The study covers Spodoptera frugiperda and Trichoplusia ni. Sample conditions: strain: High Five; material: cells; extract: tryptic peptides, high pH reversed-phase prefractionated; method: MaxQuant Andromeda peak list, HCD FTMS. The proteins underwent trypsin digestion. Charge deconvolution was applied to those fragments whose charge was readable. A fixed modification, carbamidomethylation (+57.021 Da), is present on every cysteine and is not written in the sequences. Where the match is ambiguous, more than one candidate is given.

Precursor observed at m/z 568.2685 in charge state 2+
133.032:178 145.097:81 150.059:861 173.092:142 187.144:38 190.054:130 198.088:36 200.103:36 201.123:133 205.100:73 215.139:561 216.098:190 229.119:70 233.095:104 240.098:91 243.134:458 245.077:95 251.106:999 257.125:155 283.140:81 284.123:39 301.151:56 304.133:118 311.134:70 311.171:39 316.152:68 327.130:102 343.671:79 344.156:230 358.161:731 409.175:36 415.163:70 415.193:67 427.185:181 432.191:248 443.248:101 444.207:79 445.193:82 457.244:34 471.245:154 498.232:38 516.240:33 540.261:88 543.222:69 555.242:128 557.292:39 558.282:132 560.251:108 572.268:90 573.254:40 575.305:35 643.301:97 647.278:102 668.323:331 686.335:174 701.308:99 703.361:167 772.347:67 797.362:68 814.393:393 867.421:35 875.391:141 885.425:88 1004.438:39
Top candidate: IEDLSQQATM
Posterior probability: 0.99
Next best: -
Intensity explained: 79%; Bond coverage: 8 of 9; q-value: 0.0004; Precursor neutral mass: 1134.522 Da; Cleavage: one end was not made by the enzyme
Annotated peaks: int. AT-CO at 145.097; y1 at 150.059; int. AT at 173.092; int. SQ-H2O at 198.088; int. QA at 200.103; int. LS at 201.123; a2 at 215.139; int. SQ at 216.098; int. DL at 229.119; y2-H2O at 233.095; b2 at 243.134; int. ED at 245.077; y2 at 251.106; int. QQ at 257.125; int. QAT-H2O at 283.140; int. QAT at 301.151; y3-H2O at 304.133; int. DLS at 316.152; int. SQQ at 344.156; b3 at 358.161; int. SQQA at 415.193; y4-H2O at 432.191; a4 at 443.248; int. DLSQ at 444.207; int. EDLS at 445.193; int. LSQQ at 457.244; b4 at 471.245; b5-H2O at 540.261; b5 at 558.282; y5-H2O at 560.251; y6-H2O at 647.278; b6-H2O at 668.323; b6 at 686.335; b7-NH3 at 797.362; b7 at 814.393; b8-H2O at 867.421; y8-H2O at 875.391; b8 at 885.425; y9-H2O at 1004.438